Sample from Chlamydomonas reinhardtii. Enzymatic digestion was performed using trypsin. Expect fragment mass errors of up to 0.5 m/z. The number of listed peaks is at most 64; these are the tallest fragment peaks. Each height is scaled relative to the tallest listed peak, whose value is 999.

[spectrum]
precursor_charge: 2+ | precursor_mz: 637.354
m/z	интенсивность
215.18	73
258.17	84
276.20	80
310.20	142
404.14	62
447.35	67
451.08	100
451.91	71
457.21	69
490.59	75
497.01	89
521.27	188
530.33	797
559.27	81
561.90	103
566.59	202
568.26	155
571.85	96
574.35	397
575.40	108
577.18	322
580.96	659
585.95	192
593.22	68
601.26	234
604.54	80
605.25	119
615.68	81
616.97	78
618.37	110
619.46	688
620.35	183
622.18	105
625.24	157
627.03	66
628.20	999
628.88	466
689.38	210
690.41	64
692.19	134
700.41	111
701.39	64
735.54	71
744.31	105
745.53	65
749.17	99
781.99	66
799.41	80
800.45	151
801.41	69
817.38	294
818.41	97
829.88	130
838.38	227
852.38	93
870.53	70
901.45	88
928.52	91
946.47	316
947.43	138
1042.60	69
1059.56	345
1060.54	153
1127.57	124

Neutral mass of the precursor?
Applying (m/z − 1.00728) × 2 yields 1272.693 Da.

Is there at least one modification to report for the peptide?
No, nothing to report.

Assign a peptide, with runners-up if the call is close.
- LTLEQDGLKEK (prob. 99%)

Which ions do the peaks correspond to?
276.20 is y2 | 404.14 is y3 | 574.35 is y5 | 689.38 is y6 | 817.38 is y7 | 946.47 is y8 | 1059.56 is y9 | 530.33 is y9 2+ | 580.96 is y10 2+ | 215.18 is b2 | 457.21 is b4 | 700.41 is b6 | 870.53 is b8 | 1127.57 is b10 | 258.17 is y2-H2O | 799.41 is y7-H2O | 800.45 is y7-NH3 | 1042.60 is y9-NH3 | 310.20 is b3-H2O | 568.26 is b5-NH3 | 852.38 is b8-H2O | 628.20 is parent-H2O 2+ | 575.40 is y5 isotope | 690.41 is y6 isotope | 701.39 is b6 isotope | 801.41 is y7-NH3 isotope | 818.41 is y7 isotope | 947.43 is y8 isotope | 1060.54 is y9 isotope

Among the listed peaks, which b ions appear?
b2, b4, b6, b8 and b10.

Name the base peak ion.
Peak at m/z 628.20, assigned parent-H2O 2+: the whole peptide after loss of water.